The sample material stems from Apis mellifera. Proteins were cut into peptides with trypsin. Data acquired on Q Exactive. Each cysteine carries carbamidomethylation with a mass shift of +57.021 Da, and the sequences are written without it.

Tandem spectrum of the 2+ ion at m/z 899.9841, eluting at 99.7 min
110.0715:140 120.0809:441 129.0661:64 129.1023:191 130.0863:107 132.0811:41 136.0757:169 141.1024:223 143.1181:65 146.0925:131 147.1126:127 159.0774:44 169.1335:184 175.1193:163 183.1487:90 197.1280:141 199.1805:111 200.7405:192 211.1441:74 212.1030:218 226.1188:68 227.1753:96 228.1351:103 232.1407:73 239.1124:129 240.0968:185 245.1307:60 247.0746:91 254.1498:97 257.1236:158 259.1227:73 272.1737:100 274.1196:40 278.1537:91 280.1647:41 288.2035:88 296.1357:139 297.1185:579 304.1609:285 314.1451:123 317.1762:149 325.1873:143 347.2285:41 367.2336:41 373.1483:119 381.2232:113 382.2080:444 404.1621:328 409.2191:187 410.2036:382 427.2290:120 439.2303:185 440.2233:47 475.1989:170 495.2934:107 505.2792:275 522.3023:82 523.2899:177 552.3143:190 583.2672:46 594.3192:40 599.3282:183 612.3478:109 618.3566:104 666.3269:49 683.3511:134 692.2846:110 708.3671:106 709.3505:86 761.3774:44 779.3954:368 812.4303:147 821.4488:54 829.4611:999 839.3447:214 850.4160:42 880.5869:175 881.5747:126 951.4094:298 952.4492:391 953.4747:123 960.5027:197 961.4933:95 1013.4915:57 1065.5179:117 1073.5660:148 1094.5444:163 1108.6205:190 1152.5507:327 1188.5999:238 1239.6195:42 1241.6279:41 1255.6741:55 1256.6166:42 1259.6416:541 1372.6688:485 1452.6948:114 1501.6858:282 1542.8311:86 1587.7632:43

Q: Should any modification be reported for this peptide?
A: No, nothing to report.

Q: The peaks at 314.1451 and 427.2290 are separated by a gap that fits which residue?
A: Observed difference: 113.0839. Matching residue: leucine or isoleucine (L/I). Residue mass: 113.0841.

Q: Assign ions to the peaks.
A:
147.11: y1 +K
278.15: y2 +M
505.28: y4 +NL
618.36: y5 +I
829.46: y7 +PN
960.50: y8 +M
1073.57: y9 +L
1188.60: y10 +D
1259.64: y11 +A
1542.83: y14 +GLI
257.12: b2 +QQ
314.15: b3 +G
427.23: b4 +L
129.10: y1-H2O
130.09: y1-NH3
812.43: y7-NH3
1241.63: y11-H2O
239.11: b2-H2O
240.10: b2-NH3
296.14: b3-H2O
297.12: b3-NH3
409.22: b4-H2O
410.20: b4-NH3
522.30: b5-H2O
523.29: b5-NH3
594.32: b6-NH3
708.37: b7-H2O
709.35: b7-NH3
821.45: b8-H2O
953.47: b9-NH3
325.19: PNI internal
439.23: PNIN internal
552.31: PNINL internal
683.35: PNINLM internal

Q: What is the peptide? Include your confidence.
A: QQGLIADLMPNINLMK (confidence 99%)
Likely also present: LWEGYSLLFTDGDER [z=2] - y1 175.12, y2 304.16, y6 692.28, y9 1065.52, y10 1152.55, y13 1501.69